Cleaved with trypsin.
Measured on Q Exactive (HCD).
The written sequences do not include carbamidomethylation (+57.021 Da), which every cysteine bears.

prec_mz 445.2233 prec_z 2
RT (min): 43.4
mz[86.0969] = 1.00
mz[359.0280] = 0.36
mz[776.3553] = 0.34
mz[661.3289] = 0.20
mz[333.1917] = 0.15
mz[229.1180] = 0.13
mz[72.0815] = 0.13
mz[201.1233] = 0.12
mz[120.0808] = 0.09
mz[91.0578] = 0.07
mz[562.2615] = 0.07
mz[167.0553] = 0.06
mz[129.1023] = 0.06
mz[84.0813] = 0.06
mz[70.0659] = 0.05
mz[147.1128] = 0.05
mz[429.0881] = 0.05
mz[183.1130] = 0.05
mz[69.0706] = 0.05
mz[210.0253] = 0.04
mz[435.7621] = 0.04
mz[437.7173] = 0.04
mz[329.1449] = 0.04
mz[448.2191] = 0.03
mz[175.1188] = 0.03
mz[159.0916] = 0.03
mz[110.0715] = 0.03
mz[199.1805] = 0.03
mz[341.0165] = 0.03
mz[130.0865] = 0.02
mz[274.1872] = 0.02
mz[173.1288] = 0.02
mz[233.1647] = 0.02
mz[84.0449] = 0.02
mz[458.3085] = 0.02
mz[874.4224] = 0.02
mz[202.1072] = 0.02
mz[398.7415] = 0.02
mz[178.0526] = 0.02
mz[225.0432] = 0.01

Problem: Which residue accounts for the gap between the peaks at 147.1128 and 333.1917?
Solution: A gap of 186.0789 fits tryptophan (W), residue mass 186.0793.

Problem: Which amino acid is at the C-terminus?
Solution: Lysine [K].

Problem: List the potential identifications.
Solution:
- IDVNDWK, probability 99%

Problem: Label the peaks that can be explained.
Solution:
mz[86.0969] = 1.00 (imm. L/I)
mz[359.0280] = 0.36 (none)
mz[776.3553] = 0.34 (y6)
mz[661.3289] = 0.20 (y5)
mz[333.1917] = 0.15 (y2)
mz[229.1180] = 0.13 (b2)
mz[72.0815] = 0.13 (imm. V)
mz[201.1233] = 0.12 (a2)
mz[120.0808] = 0.09 (none)
mz[91.0578] = 0.07 (none)
mz[562.2615] = 0.07 (y4)
mz[167.0553] = 0.06 (none)
mz[129.1023] = 0.06 (y1-H2O)
mz[84.0813] = 0.06 (imm. K-NH3)
mz[70.0659] = 0.05 (none)
mz[147.1128] = 0.05 (y1)
mz[429.0881] = 0.05 (none)
mz[183.1130] = 0.05 (none)
mz[69.0706] = 0.05 (none)
mz[210.0253] = 0.04 (none)
mz[435.7621] = 0.04 (none)
mz[437.7173] = 0.04 (none)
mz[329.1449] = 0.04 (internal DVN)
mz[448.2191] = 0.03 (y3)
mz[175.1188] = 0.03 (none)
mz[159.0916] = 0.03 (imm. W)
mz[110.0715] = 0.03 (none)
mz[199.1805] = 0.03 (none)
mz[341.0165] = 0.03 (none)
mz[130.0865] = 0.02 (y1-NH3)
mz[274.1872] = 0.02 (none)
mz[173.1288] = 0.02 (none)
mz[233.1647] = 0.02 (none)
mz[84.0449] = 0.02 (none)
mz[458.3085] = 0.02 (none)
mz[874.4224] = 0.02 (none)
mz[202.1072] = 0.02 (none)
mz[398.7415] = 0.02 (none)
mz[178.0526] = 0.02 (none)
mz[225.0432] = 0.01 (none)